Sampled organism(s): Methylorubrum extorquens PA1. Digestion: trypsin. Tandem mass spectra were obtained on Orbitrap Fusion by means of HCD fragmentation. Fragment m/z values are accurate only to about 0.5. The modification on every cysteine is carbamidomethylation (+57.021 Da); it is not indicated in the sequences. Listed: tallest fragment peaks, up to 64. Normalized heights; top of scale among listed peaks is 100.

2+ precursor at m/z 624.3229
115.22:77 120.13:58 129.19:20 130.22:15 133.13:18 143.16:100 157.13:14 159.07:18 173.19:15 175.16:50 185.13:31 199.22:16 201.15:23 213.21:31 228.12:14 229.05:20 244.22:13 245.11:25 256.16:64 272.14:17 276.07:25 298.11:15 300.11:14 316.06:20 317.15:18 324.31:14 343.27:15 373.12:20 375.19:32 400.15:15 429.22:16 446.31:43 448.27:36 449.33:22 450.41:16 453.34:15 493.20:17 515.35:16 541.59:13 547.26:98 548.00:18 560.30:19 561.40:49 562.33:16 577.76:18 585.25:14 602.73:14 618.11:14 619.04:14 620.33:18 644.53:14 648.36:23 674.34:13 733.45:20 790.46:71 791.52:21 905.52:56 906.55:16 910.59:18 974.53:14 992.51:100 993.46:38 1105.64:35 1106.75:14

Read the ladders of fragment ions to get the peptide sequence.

Precursor neutral mass is 1246.631 Da (m/z 624.3229, charge state 2+).

y series, C-terminal end first, starting from the mass of water plus a proton (19.018):
y1 175.16: +156.14 = R
y2 276.07: +100.91 = T
y3 375.19: +99.12 = V
y4 446.31: +71.12 = A
y5 547.26: +100.95 = T
y6 733.45: +186.19 = W
y7 790.46: +57.01 = G
y8 905.52: +115.06 = D
y9 992.51: +86.99 = S
y10 1105.64: +113.13 = L/I
Last y ion to MH+: 142.00 = a mass that would fit A + A

Beginning at a proton (1.007), read the b ions from the N-terminus:
b ion 143.16: +142.15 = a mass that would fit A + A
b ion 256.16: +113.00 = L/I
b ion 343.27: +87.11 = S
b ion 515.35: +172.08 = possibly A + T, or D + G (order not shown)

These steps get as far as [gap 142.15]LSDGWTAVTR, leaving the gaps open. I and L are not distinguished.

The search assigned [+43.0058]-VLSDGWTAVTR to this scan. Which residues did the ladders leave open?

- [+43.0058]-V: calculated 142.074, observed 142.15
Its calculated mass is 1246.631 Da, and the precursor gives 1246.631.

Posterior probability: 90%
Fragment ions: [(115.22, "a1"), (143.16, "b1"), (157.13, "y1-H2O"), (159.07, "immonium W"), (175.16, "y1"), (228.12, "a2"), (256.16, "b2"), (276.07, "y2"), (343.27, "b3"), (375.19, "y3"), (446.31, "y4"), (453.34, "y8++"), (515.35, "b5"), (547.26, "y5"), (733.45, "y6"), (790.46, "y7"), (791.52, "y7 13C"), (905.52, "y8"), (906.55, "y8 13C"), (974.53, "y9-H2O"), (992.51, "y9"), (993.46, "y9 13C"), (1105.64, "y10"), (1106.75, "y10 13C")]